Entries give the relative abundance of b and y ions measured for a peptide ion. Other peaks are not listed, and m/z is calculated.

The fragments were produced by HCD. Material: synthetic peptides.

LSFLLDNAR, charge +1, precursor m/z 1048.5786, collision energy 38
935.495, 3 y8 | 874.467, 2 b8 | 848.462, 3 y7 | 701.394, 4 y6
689.387, 2 b6 | 588.310, 5 y5 | 574.360, 2 b5 | 475.226, 10 y4
461.276, 18 b4 | 360.199, 100 y3 | 348.192, 51 b3 | 246.156, 13 y2
201.123, 11 b2 | 175.119, 49 y1

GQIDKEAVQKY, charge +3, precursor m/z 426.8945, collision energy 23
980.505, 1 y8 | 742.373, 7 b7 | 737.383, 2 y6 | 671.336, 3 b6
608.340, 4 y5 | 547.298, 100 y9(2+) | 537.303, 8 y4 | 490.756, 26 y8(2+)
438.235, 9 y3 | 433.243, 7 y7(2+) | 421.224, 33 b8(2+) | 371.690, 2 b7(2+)
336.172, 1 b6(2+) | 310.176, 5 y2 | 304.674, 2 y5(2+) | 299.171, 2 b3
269.155, 3 y4(2+) | 186.087, 26 b2 | 182.081, 3 y1

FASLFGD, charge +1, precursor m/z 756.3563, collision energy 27
623.319, 22 b6 | 566.297, 99 b5 | 451.219, 31 y4 | 419.229, 100 b4
338.135, 78 y3 | 306.145, 84 b3 | 219.113, 23 b2

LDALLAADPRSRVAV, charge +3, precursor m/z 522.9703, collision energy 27
784.479, 1 y7 | 783.425, 1 b8 | 727.410, 36 y14(2+) | 669.896, 62 y13(2+)
634.378, 26 y12(2+) | 597.361, 1 b6 | 577.836, 65 y11(2+) | 526.324, 2 b5
521.294, 33 y10(2+) | 485.775, 4 y9(2+) | 413.239, 9 b4 | 392.743, 100 y7(2+)
300.155, 23 b3 | 229.118, 23 b2

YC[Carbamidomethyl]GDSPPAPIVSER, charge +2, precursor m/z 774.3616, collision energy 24
1224.622, 41 y12 | 1167.600, 7 y11 | 1157.530, 6 b11 | 1058.461, 4 b10
1052.573, 29 y10 | 965.541, 100 y9 | 868.489, 29 y8 | 848.324, 14 b8
777.287, 1 b7 | 771.436, 4 y7 | 700.399, 38 y6 | 692.830, 11 y13(2+)
680.234, 6 b6 | 583.182, 31 b5 | 526.790, 2 y10(2+) | 496.150, 20 b4
490.262, 9 y4 | 483.274, 55 y9(2+) | 391.194, 19 y3 | 381.123, 6 b3
324.101, 42 b2 | 304.162, 3 y2 | 175.119, 4 y1

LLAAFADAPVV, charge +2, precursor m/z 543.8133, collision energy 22
969.540, 48 b10 | 870.472, 17 b9 | 773.419, 100 b8 | 718.377, 3 y7
702.382, 13 b7 | 587.355, 6 b6 | 571.309, 7 y6 | 516.318, 8 b5
385.245, 12 y4 | 369.250, 9 b4 | 314.207, 60 y3 | 298.213, 11 b3
227.175, 29 b2 | 217.155, 8 y2 | 118.086, 58 y1

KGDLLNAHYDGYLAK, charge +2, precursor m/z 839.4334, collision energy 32
1549.765, 13 y14 | 1531.754, 17 b14 | 1460.717, 26 b13 | 1377.716, 8 y12
1347.633, 35 b12 | 1264.632, 21 y11 | 1184.569, 10 b11 | 1151.548, 44 y10
1127.548, 35 b10 | 1037.505, 28 y9 | 1012.521, 14 b9 | 966.468, 43 y8
849.458, 28 b8 | 829.409, 30 y7 | 775.386, 29 y14(2+) | 766.381, 40 b14(2+)
746.875, 10 y13(2+) | 730.862, 54 b13(2+) | 712.399, 24 b7 | 689.362, 8 y12(2+)
674.320, 100 b12(2+) | 666.346, 17 y6 | 641.362, 9 b6 | 632.820, 5 y11(2+)
592.788, 54 b11(2+) | 564.278, 15 b10(2+) | 551.319, 52 y5 | 527.319, 25 b5
506.764, 6 b9(2+) | 494.297, 5 y4 | 425.233, 5 b8(2+) | 414.235, 22 b4
331.234, 36 y3 | 301.151, 25 b3 | 218.150, 75 y2 | 147.113, 42 y1

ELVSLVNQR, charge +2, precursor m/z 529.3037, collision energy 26
815.473, 47 y7 | 716.405, 100 y6 | 629.373, 27 y5 | 542.318, 2 b5
516.289, 53 y4 | 464.782, 1 y8(2+) | 429.234, 3 b4 | 417.220, 30 y3
408.240, 11 y7(2+) | 358.706, 6 y6(2+) | 342.202, 8 b3 | 315.190, 2 y5(2+)
303.178, 3 y2 | 243.134, 40 b2 | 175.119, 2 y1

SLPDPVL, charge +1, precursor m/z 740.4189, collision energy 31
609.324, 1 b6 | 540.303, 62 y5 | 510.256, 2 b5 | 443.250, 12 y4
413.203, 2 b4 | 328.223, 100 y3 | 231.170, 3 y2 | 201.123, 7 b2

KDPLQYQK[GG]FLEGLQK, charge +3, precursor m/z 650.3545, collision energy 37
1367.732, 9 y10 | 1204.668, 10 y9 | 1076.610, 36 y8 | 873.446, 30 b7
834.472, 100 y7 | 745.388, 31 b6 | 687.404, 87 y6 | 582.325, 34 b5
574.320, 66 y5 | 454.266, 30 b4 | 445.277, 84 y4 | 388.255, 19 y3
341.182, 9 b3 | 275.171, 40 y2 | 244.129, 52 b2 | 147.113, 36 y1

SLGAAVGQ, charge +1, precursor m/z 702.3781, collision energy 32
400.219, 100 b5 | 329.182, 33 b4 | 303.166, 41 y3 | 258.145, 31 b3
204.098, 57 y2 | 201.123, 19 b2 | 147.076, 78 y1

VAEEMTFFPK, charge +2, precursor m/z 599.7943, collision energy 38
1099.513, 6 y9 | 1028.476, 8 y8 | 899.433, 9 y7 | 770.391, 11 y6
639.350, 14 y5 | 560.238, 3 b5 | 538.302, 12 y4 | 429.198, 2 b4
391.234, 38 y3 | 300.155, 7 b3 | 244.166, 100 y2 | 171.113, 51 b2
147.113, 15 y1

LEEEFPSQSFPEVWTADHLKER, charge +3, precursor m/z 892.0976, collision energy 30
1627.823, 3 y13 | 1480.754, 42 y12 | 1383.702, 2 y11 | 1254.659, 6 y10
1155.591, 29 y9 | 1087.537, 21 y18(2+) | 1014.003, 100 y17(2+) | 969.511, 21 y8
965.476, 14 y16(2+) | 921.960, 4 y15(2+) | 868.464, 9 y7 | 857.931, 9 y14(2+)
814.415, 12 y13(2+) | 797.426, 11 y6 | 740.881, 34 y12(2+) | 682.399, 29 y5
648.288, 3 b5 | 578.299, 3 y9(2+) | 545.341, 3 y4 | 501.219, 17 b4
432.257, 6 y3 | 372.177, 22 b3 | 304.162, 3 y2 | 243.134, 39 b2
175.119, 11 y1